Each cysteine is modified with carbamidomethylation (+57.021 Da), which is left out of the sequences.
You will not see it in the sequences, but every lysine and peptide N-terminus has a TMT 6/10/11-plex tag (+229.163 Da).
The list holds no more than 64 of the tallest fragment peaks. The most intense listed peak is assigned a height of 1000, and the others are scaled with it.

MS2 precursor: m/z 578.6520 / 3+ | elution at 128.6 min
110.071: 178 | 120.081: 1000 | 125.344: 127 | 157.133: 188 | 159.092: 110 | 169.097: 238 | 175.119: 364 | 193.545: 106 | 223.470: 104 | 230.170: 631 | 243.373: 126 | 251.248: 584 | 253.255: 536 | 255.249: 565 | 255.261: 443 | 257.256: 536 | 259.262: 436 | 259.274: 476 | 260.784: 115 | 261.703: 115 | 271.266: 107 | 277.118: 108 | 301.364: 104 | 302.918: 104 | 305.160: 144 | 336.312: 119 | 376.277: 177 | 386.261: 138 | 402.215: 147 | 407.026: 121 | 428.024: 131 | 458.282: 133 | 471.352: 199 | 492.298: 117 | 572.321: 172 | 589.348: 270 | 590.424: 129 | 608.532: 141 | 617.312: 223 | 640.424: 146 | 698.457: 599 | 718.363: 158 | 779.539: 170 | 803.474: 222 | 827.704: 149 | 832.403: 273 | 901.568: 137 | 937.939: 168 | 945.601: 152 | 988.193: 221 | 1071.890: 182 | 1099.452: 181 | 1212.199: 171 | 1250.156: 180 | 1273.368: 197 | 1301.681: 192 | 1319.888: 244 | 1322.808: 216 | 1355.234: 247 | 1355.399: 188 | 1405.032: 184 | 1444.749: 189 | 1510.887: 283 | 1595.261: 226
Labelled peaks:
| m/z | ion |
|---|---|
| 175.119 | y1 +R |
| 492.298 | y4 +AVF |
| 589.348 | y5 +P |
| 803.474 | y7 +TL |
| 402.215 | b2 +GD |
| 617.312 | b5 +ASG |
| 718.363 | b6 +T |
| 832.403 | b7 +N |
| 305.160 | y2-NH3 |
| 572.321 | y5-NH3 |
| 120.081 | imm. F |
| 230.170 | whole tag |
Call: GDASGTNVTLPAVFR, firm
Molecular formula: C73[13C]4H125N20[15N]O24; Monoisotopic mass: 1732.9311 Da; Precursor mass error: +1.8 ppm; Bond coverage: 8 of 14; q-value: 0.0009; Measured neutral mass: 1732.934 Da

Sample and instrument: The material is from Mytilus galloprovincialis. Experimental condition: run type: fraction series; material: hemocytes; tmt mix: 5 control and 5 Vibrio splendidus infected pools; fraction: high pH fraction 6. Protease used: trypsin. The data come from LTQ Orbitrap Elite.